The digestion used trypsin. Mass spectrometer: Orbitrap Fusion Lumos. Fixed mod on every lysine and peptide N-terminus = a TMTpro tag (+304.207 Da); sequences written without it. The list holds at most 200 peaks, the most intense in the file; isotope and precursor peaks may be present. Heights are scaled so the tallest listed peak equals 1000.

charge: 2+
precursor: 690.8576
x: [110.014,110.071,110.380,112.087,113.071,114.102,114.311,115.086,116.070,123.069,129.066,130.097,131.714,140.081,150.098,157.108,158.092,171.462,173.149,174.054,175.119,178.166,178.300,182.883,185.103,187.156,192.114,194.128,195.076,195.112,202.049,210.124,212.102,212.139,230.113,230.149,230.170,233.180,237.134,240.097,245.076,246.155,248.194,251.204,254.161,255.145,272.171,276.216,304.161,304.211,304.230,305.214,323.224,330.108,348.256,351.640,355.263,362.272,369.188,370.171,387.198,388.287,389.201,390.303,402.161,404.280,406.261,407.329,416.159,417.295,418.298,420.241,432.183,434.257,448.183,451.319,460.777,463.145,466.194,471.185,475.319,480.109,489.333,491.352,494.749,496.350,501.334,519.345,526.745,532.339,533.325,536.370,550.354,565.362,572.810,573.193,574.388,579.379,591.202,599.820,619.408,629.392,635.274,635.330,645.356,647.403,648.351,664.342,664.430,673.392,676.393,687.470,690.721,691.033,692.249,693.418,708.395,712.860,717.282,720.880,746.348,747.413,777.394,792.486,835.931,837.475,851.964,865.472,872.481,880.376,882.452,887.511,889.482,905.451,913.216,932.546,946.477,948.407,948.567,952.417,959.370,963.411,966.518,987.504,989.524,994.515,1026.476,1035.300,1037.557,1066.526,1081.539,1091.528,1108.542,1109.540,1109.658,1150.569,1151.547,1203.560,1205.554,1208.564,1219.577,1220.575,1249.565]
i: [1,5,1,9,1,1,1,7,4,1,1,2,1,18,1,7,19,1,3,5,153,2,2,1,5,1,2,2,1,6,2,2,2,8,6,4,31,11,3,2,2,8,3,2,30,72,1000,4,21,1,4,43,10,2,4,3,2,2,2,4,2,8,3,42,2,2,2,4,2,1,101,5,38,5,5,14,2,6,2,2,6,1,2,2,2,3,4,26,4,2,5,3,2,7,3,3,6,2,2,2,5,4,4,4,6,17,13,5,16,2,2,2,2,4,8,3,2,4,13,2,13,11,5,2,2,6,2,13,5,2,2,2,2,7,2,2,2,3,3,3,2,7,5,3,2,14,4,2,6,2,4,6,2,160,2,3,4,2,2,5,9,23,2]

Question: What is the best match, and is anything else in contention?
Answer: ITQW(diox)EDPR (strong)

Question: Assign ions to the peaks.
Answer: 112.087 -> Imm-R-NH3; 157.108 -> y1-H2O+; 158.092 -> y1-NH3+; 175.119 -> y1+; 212.102 -> int(TQ-H2O); 230.113 -> int(TQ); 245.076 -> int(ED); 254.161 -> y2-H2O+; 255.145 -> y2-NH3+; 272.171 -> y2+; 305.214 -> tag ion; 369.188 -> y3-H2O+; 370.171 -> y3-NH3+; 387.198 -> y3+; 390.303 -> a1+; 418.298 -> b1+; 448.183 -> int(TQW(diox)); 463.145 -> int(W(diox)ED); 491.352 -> a2+; 501.334 -> b2-H2O+; 519.345 -> b2+; 591.202 -> int(QW(diox)ED); 619.408 -> a3+; 629.392 -> b3-H2O+; 647.403 -> b3+; 717.282 -> y5-NH3+; 837.475 -> a4+; 865.472 -> b4+; 963.411 -> y7+; 966.518 -> a5+; 994.515 -> b5+; 1091.528 -> b6-H2O+; 1109.540 -> b6+

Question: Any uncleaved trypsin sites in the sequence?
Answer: Zero missed sites.

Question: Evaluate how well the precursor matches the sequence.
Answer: The calculated m/z is 690.8576, so the error is 0.0 ppm.

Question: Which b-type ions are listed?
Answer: b1, b2, b3, b4, b5 and b6.

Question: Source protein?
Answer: E3 ubiquitin-protein ligase Itchy (Itch, Q8C863), residues 424 to 431 (other genes whose proteins hold it: 1).